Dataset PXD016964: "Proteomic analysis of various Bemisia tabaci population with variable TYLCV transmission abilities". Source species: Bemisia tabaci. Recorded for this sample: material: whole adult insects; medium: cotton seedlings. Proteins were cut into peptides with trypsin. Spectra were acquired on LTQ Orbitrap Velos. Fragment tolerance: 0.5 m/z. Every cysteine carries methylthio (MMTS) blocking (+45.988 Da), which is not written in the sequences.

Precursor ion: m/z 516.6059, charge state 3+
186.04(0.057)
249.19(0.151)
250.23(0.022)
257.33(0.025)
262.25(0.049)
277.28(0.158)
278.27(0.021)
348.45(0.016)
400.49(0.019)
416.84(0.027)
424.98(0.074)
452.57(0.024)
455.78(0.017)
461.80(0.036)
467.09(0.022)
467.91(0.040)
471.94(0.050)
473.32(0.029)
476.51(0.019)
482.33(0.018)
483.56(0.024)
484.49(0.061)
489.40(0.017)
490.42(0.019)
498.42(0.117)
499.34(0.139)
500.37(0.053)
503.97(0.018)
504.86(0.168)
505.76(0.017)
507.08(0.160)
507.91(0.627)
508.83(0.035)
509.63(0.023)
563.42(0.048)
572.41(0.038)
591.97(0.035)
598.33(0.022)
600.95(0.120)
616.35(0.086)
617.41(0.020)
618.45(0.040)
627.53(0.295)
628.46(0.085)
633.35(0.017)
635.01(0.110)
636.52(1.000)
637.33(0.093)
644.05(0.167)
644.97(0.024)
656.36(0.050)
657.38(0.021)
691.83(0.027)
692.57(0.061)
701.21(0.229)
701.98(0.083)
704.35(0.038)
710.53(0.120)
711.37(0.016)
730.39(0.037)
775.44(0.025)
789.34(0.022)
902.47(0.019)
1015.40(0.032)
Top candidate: FEAGKPSSKPKEDK, confident, 98%
Modifications: none | Chemical formula: C68H110N18O23 | Calculated monoisotopic mass: 1546.7991 Da | Explained intensity: 61% | Cleavages seen: 6 of 13 | Species: Bemisia tabaci | Precursor neutral mass: 1546.796 Da | Order not fixed by the main ion series: F1-E2, P6-K9, P10-E12, D13-K14
Interpreted peaks: 249.19 [a2] | 262.25 [y2] | 277.28 [b2] | 499.34 [y9-H2O²⁺] | 507.91 [y9²⁺] | 572.41 [y10²⁺] | 598.33 [y5-H2O] | 600.95 [y11²⁺] | 616.35 [y5] | 617.41 [y5 13C] | 627.53 [y12-H2O²⁺] | 635.01 [b12-H2O²⁺] | 636.52 [y12²⁺] | 644.05 [b12²⁺] | 701.21 [y13²⁺ or b13²⁺] | 1015.40 [y9]